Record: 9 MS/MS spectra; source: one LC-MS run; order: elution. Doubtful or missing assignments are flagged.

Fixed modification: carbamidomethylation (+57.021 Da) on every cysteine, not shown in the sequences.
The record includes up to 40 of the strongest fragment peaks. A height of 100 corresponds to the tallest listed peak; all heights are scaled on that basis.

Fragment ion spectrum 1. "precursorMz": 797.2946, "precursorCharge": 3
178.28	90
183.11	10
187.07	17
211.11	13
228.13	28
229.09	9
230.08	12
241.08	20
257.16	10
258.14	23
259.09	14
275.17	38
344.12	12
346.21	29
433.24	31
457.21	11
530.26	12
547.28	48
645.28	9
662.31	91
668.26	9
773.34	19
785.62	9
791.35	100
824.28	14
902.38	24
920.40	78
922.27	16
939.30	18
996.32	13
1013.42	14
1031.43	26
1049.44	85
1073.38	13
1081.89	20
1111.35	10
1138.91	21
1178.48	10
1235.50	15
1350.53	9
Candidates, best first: {"INNDNNDDTDGEEEEDNSAQK and an aluminium ion in place of three protons (+23.958 Da), position not fixed by the fragments": "highly likely, 90%"}
Protein's organism: Saccharomyces cerevisiae
Matched peaks:
178.28	90 "n/a"
183.11	10 "n/a"
187.07	17 "int. GE"
211.11	13 "b2-NH3+"
228.13	28 "b2+"
229.09	9 "int. NN"
230.08	12 "int. ND"
241.08	20 "int. EE-H2O"
257.16	10 "y2-H2O+"
258.14	23 "y2-NH3+"
259.09	14 "int. EE"
275.17	38 "y2+"
344.12	12 "int. NND"
346.21	29 "y3+"
433.24	31 "y4+"
457.21	11 "b4+"
530.26	12 "y5-NH3+"
547.28	48 "y5+"
645.28	9 "y6-NH3+"
662.31	91 "y6+"
668.26	9 "b6-NH3+"
773.34	19 "y7-H2O+"
785.62	9 "n/a"
791.35	100 "y7+"
824.28	14 "b7+"
902.38	24 "y8-H2O+"
920.40	78 "y8+"
922.27	16 "b8-NH3+"
939.30	18 "b8+"
996.32	13 "n/a"
1013.42	14 "n/a"
1031.43	26 "y9-H2O+"
1049.44	85 "y9+"
1073.38	13 "n/a"
1081.89	20 "n/a"
1111.35	10 "n/a"
1138.91	21 "n/a"
1178.48	10 "y10+"
1235.50	15 "y11+"
1350.53	9 "y12+"

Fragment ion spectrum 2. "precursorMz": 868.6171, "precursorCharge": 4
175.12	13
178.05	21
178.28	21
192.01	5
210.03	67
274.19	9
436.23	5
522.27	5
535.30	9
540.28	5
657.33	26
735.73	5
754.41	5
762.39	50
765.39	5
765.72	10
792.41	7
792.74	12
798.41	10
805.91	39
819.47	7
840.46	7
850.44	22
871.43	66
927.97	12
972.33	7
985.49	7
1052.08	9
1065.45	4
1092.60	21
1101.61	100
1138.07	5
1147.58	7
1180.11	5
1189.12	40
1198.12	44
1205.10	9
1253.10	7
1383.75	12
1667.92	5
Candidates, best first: {"FQDDEQNAGEDDNDIMSPLPADEEAELQRR plus an aluminium ion in place of three protons (+23.958 Da), site not determined": "about even, 40%", "other": "about even, 60%"}
Matched peaks:
175.12	13 "y1+"
178.05	21 "n/a"
178.28	21 "n/a"
192.01	5 "n/a"
210.03	67 "n/a"
274.19	9 "n/a"
436.23	5 "n/a"
522.27	5 "n/a"
535.30	9 "n/a"
540.28	5 "n/a"
657.33	26 "y11++"
735.73	5 "n/a"
754.41	5 "n/a"
762.39	50 "y13++"
765.39	5 "n/a"
765.72	10 "n/a"
792.41	7 "n/a"
792.74	12 "n/a"
798.41	10 "n/a"
805.91	39 "y14++"
819.47	7 "n/a"
840.46	7 "n/a"
850.44	22 "n/a"
871.43	66 "y15++"
927.97	12 "y16++"
972.33	7 "b8+"
985.49	7 "y17++"
1052.08	9 "n/a"
1065.45	4 "n/a"
1092.60	21 "n/a"
1101.61	100 "n/a"
1138.07	5 "n/a"
1147.58	7 "n/a"
1180.11	5 "n/a"
1189.12	40 "n/a"
1198.12	44 "n/a"
1205.10	9 "n/a"
1253.10	7 "n/a"
1383.75	12 "n/a"
1667.92	5 "n/a"

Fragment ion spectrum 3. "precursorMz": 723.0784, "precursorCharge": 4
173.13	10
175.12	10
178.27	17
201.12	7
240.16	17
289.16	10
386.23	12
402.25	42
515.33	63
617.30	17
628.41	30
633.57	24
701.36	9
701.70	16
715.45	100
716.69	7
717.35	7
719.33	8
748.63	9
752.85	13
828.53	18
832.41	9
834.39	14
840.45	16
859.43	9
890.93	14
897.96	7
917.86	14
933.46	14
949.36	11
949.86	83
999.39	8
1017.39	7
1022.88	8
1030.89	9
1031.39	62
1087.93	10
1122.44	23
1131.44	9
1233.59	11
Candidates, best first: unassigned

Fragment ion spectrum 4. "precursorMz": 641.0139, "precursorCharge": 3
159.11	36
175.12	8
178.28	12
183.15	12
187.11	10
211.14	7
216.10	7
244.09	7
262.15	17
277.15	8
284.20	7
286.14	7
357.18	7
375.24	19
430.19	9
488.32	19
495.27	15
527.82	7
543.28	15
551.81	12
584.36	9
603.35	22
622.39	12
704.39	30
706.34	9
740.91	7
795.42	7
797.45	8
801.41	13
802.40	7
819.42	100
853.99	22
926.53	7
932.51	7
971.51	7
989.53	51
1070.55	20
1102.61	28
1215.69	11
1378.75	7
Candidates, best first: {"SVENIYLLK[Acetyl]DTDILSR": "highly likely, 90%"}
Monoisotopic mass: 1920.0204 Da
Matched intensity: 79%
Bond coverage: 13 of 15
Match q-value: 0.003
Protein's organism: Saccharomyces cerevisiae
Matched peaks:
159.11	36 "a2+"
175.12	8 "y1+"
178.28	12 "n/a"
183.15	12 "n/a"
187.11	10 "b2+"
211.14	7 "n/a"
216.10	7 "int. EN-CO"
244.09	7 "int. EN"
262.15	17 "y2+"
277.15	8 "int. IY"
284.20	7 "int. LK[Acetyl]"
286.14	7 "int. K[Acetyl]D"
357.18	7 "int. ENI"
375.24	19 "y3+"
430.19	9 "b4+"
488.32	19 "y4+"
495.27	15 "y8++"
527.82	7 "n/a"
543.28	15 "b5+"
551.81	12 "b9++"
584.36	9 "n/a"
603.35	22 "y5+"
622.39	12 "n/a"
704.39	30 "y6+"
706.34	9 "b6+"
740.91	7 "n/a"
795.42	7 "n/a"
797.45	8 "n/a"
801.41	13 "b7-H2O+"
802.40	7 "b7-NH3+"
819.42	100 "b7+"
853.99	22 "n/a"
926.53	7 "n/a"
932.51	7 "b8+"
971.51	7 "y8-H2O+"
989.53	51 "y8+"
1070.55	20 "n/a"
1102.61	28 "b9+"
1215.69	11 "y10+"
1378.75	7 "y11+"

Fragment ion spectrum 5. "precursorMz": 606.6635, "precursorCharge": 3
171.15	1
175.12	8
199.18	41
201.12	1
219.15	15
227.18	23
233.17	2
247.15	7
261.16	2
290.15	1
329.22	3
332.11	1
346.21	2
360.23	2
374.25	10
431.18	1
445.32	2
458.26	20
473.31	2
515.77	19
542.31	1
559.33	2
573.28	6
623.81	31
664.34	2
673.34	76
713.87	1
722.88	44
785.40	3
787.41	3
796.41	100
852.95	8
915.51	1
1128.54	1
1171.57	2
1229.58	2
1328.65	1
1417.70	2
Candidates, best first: {"LLFVVTDDINEIRDR": "almost certain, 99%"}
Monoisotopic mass: 1816.9683 Da
Matched intensity: 98%
Bond coverage: 11 of 14
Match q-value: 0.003
Protein's organism: Saccharomyces cerevisiae
Termini: one end was not made by the enzyme
Matched peaks:
171.15	1 "n/a"
175.12	8 "y1+"
199.18	41 "a2+"
201.12	1 "int. VT"
219.15	15 "int. FV-CO"
227.18	23 "b2+"
233.17	2 "int. LF-CO"
247.15	7 "int. FV"
261.16	2 "int. LF"
290.15	1 "y2+"
329.22	3 "n/a"
332.11	1 "int. TDD"
346.21	2 "int. FVV"
360.23	2 "int. LFV"
374.25	10 "b3+"
431.18	1 "int. VTDD"
445.32	2 "a4+"
458.26	20 "y7++"
473.31	2 "b4+"
515.77	19 "y8++"
542.31	1 "y4-NH3+"
559.33	2 "y4+"
573.28	6 "y9++"
623.81	31 "y10++"
664.34	2 "y11-H2O++"
673.34	76 "y11++"
713.87	1 "y12-H2O++"
722.88	44 "y12++"
785.40	3 "y6-NH3+"
787.41	3 "y13-H2O++"
796.41	100 "y13++"
852.95	8 "y14++"
915.51	1 "y7+"
1128.54	1 "y9-NH3+"
1171.57	2 "n/a"
1229.58	2 "y10-NH3+"
1328.65	1 "y11-NH3+"
1417.70	2 "n/a"

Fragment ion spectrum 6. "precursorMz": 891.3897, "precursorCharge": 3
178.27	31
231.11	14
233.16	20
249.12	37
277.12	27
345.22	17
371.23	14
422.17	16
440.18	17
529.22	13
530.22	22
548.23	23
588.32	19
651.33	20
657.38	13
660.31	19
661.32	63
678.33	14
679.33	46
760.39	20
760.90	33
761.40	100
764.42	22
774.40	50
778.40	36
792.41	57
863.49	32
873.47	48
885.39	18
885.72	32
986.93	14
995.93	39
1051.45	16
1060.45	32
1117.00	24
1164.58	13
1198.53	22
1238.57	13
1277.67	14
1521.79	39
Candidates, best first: {"EFYLEGGAMVLADGGVVCIDEFDK with a calcium ion in place of two protons (+37.947 Da); the site is not settled": "about even, 40%", "other": "about even, 60%"}
Matched peaks:
178.27	31 "n/a"
231.11	14 "n/a"
233.16	20 "n/a"
249.12	37 "a2+"
277.12	27 "b2+"
345.22	17 "n/a"
371.23	14 "n/a"
422.17	16 "b3-H2O+"
440.18	17 "b3+"
529.22	13 "n/a"
530.22	22 "n/a"
548.23	23 "n/a"
588.32	19 "n/a"
651.33	20 "n/a"
657.38	13 "n/a"
660.31	19 "n/a"
661.32	63 "n/a"
678.33	14 "n/a"
679.33	46 "n/a"
760.39	20 "n/a"
760.90	33 "n/a"
761.40	100 "n/a"
764.42	22 "n/a"
774.40	50 "n/a"
778.40	36 "n/a"
792.41	57 "n/a"
863.49	32 "n/a"
873.47	48 "n/a"
885.39	18 "precursor-H2O+++"
885.72	32 "precursor-NH3+++"
986.93	14 "y19-H2O++"
995.93	39 "y19++"
1051.45	16 "y20-H2O++"
1060.45	32 "y20++"
1117.00	24 "y21++"
1164.58	13 "n/a"
1198.53	22 "y22++"
1238.57	13 "y11+"
1277.67	14 "n/a"
1521.79	39 "n/a"

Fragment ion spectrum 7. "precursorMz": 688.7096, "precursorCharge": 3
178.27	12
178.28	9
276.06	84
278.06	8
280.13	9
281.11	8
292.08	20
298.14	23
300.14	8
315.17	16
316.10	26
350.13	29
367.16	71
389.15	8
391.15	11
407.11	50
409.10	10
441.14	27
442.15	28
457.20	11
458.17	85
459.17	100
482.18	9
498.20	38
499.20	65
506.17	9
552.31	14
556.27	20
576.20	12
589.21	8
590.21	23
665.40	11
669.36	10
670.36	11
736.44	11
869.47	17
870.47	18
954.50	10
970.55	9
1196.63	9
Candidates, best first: {"LNTLNNVVELW[Dioxidation]ALTYLR": "about even, 40%", "other": "about even, 60%"}
Matched peaks:
178.27	12 "n/a"
178.28	9 "n/a"
276.06	84 "n/a"
278.06	8 "n/a"
280.13	9 "n/a"
281.11	8 "n/a"
292.08	20 "n/a"
298.14	23 "n/a"
300.14	8 "n/a"
315.17	16 "n/a"
316.10	26 "n/a"
350.13	29 "n/a"
367.16	71 "n/a"
389.15	8 "n/a"
391.15	11 "n/a"
407.11	50 "n/a"
409.10	10 "n/a"
441.14	27 "n/a"
442.15	28 "n/a"
457.20	11 "n/a"
458.17	85 "n/a"
459.17	100 "n/a"
482.18	9 "n/a"
498.20	38 "n/a"
499.20	65 "n/a"
506.17	9 "n/a"
552.31	14 "y4+"
556.27	20 "n/a"
576.20	12 "n/a"
589.21	8 "n/a"
590.21	23 "n/a"
665.40	11 "y5+"
669.36	10 "n/a"
670.36	11 "b6+"
736.44	11 "y6+"
869.47	17 "n/a"
870.47	18 "n/a"
954.50	10 "y7+"
970.55	9 "n/a"
1196.63	9 "y9+"

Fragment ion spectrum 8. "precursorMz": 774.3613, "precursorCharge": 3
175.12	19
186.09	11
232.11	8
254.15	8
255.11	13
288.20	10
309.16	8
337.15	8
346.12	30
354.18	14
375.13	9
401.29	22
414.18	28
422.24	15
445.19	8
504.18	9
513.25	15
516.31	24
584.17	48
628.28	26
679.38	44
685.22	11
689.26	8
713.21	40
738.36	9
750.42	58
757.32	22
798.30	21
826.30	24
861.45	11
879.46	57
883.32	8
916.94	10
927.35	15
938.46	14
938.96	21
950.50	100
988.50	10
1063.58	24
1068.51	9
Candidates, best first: {"ANCVDEITPSFIAEAYDLLR, carrying an aluminium ion in place of three protons (+23.958 Da) at an undetermined site": "highly likely, 90%"}
Protein's organism: Saccharomyces cerevisiae
Matched peaks:
175.12	19 "y1+"
186.09	11 "b2+"
232.11	8 "n/a"
254.15	8 "n/a"
255.11	13 "n/a"
288.20	10 "y2+"
309.16	8 "n/a"
337.15	8 "n/a"
346.12	30 "b3+"
354.18	14 "n/a"
375.13	9 "n/a"
401.29	22 "y3+"
414.18	28 "n/a"
422.24	15 "n/a"
445.19	8 "b4+"
504.18	9 "n/a"
513.25	15 "n/a"
516.31	24 "y4+"
584.17	48 "b5+"
628.28	26 "n/a"
679.38	44 "y5+"
685.22	11 "a6+"
689.26	8 "n/a"
713.21	40 "b6+"
738.36	9 "n/a"
750.42	58 "y6+"
757.32	22 "n/a"
798.30	21 "a7+"
826.30	24 "b7+"
861.45	11 "y7-H2O+"
879.46	57 "y7+"
883.32	8 "n/a"
916.94	10 "n/a"
927.35	15 "b8+"
938.46	14 "n/a"
938.96	21 "n/a"
950.50	100 "y8+"
988.50	10 "n/a"
1063.58	24 "y9+"
1068.51	9 "n/a"

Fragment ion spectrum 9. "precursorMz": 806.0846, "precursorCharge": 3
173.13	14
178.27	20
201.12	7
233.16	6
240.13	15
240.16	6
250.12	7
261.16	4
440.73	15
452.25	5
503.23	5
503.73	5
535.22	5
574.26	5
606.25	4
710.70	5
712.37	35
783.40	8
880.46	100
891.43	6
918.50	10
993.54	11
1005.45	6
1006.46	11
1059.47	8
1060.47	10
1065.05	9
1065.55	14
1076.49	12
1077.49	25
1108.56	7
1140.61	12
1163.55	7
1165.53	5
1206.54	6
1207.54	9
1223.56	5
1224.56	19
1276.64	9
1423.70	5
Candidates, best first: {"SLSPGDIVDVTGIFLPAPYTGFK + a sodium ion in place of a proton (+21.982 Da) (site open)": "about even, 40%", "other": "about even, 60%"}
Matched peaks:
173.13	14 "a2+"
178.27	20 "n/a"
201.12	7 "b2+"
233.16	6 "int. IF-CO"
240.13	15 "n/a"
240.16	6 "n/a"
250.12	7 "n/a"
261.16	4 "int. IF"
440.73	15 "y8++"
452.25	5 "y4+"
503.23	5 "n/a"
503.73	5 "n/a"
535.22	5 "n/a"
574.26	5 "n/a"
606.25	4 "n/a"
710.70	5 "n/a"
712.37	35 "y6+"
783.40	8 "y7+"
880.46	100 "y8+"
891.43	6 "n/a"
918.50	10 "n/a"
993.54	11 "y9+"
1005.45	6 "n/a"
1006.46	11 "n/a"
1059.47	8 "n/a"
1060.47	10 "n/a"
1065.05	9 "y20++"
1065.55	14 "y20++ iso1"
1076.49	12 "n/a"
1077.49	25 "n/a"
1108.56	7 "y21++"
1140.61	12 "y10+"
1163.55	7 "b12+"
1165.53	5 "n/a"
1206.54	6 "n/a"
1207.54	9 "n/a"
1223.56	5 "n/a"
1224.56	19 "n/a"
1276.64	9 "b13+"
1423.70	5 "b14+"

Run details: Species: Saccharomyces cerevisiae. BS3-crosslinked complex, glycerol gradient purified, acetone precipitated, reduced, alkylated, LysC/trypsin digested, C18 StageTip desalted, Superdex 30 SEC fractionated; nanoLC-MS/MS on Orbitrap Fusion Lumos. Recorded for this sample: run type: fraction series; material: purified MCM2-7 double hexamer-Sld3/Sld7 protein complex; treatment: BS3 crosslinking; dose: 5 mM BS3; extract: tryptic peptides, size exclusion enriched crosslinked peptides; fraction: SEC fraction 8. Digestion: trypsin. Instrument used: Orbitrap Fusion Lumos.